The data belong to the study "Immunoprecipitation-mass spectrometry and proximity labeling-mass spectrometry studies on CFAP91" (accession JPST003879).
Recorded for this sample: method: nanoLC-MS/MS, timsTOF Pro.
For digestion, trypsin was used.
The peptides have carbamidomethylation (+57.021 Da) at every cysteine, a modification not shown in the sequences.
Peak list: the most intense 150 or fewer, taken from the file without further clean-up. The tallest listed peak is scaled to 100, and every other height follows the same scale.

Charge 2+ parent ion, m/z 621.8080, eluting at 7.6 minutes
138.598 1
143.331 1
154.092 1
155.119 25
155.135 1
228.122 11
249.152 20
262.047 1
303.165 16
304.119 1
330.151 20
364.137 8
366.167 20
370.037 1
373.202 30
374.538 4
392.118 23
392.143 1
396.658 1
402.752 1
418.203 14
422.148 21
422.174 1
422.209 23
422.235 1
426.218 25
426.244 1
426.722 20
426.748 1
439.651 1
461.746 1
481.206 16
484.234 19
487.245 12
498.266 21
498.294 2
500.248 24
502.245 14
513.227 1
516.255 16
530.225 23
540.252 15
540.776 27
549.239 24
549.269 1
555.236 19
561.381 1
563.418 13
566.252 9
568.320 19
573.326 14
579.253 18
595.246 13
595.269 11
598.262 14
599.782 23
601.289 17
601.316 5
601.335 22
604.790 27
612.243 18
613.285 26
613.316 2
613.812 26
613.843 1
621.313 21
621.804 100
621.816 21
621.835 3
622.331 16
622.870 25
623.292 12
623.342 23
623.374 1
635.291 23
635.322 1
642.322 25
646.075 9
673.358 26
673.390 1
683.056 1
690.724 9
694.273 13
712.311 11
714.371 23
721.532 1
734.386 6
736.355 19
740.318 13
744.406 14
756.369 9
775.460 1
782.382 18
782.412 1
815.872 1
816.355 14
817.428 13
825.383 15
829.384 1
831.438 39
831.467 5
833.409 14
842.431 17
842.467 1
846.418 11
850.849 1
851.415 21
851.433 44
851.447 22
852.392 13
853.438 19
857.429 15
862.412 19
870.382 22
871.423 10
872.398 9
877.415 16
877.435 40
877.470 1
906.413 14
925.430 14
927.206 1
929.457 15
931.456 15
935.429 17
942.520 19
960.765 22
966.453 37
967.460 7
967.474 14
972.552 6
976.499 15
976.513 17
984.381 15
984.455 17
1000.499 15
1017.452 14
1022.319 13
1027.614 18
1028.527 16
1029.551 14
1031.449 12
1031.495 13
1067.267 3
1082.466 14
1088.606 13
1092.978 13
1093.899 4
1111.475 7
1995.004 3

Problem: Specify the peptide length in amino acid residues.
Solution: 10 residues long.

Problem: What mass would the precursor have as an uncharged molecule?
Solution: Neutral mass = 2 × (m/z − 1.00728) = 1241.601 Da.

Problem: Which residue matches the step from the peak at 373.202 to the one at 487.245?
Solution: With a residue mass of 114.043, asparagine (N) matches the gap of 114.043.

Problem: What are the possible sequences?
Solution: YLDHLNNPEK (confidence 99%)

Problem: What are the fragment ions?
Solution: 373.202 (y3), 426.218 (y7^2), 426.722 (y7^2+i), 484.234 (b8^2), 487.245 (y4), 540.252 (b9-NH3^2), 601.289 (y5), 613.285 (precursor-NH3^2), 621.804 (precursor^2), 642.322 (b5), 714.371 (y6), 756.369 (b6), 833.409 (y7-H2O), 851.433 (y7), 852.392 (b7-H2O), 966.453 (y8), 967.460 (y8+i), 967.474 (b8)

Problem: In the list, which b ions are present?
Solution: b5, b6 and b8.

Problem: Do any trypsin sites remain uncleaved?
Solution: None were missed.

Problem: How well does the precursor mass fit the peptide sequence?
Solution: Calculation gives m/z 621.8093, hence an error of -2.1 ppm.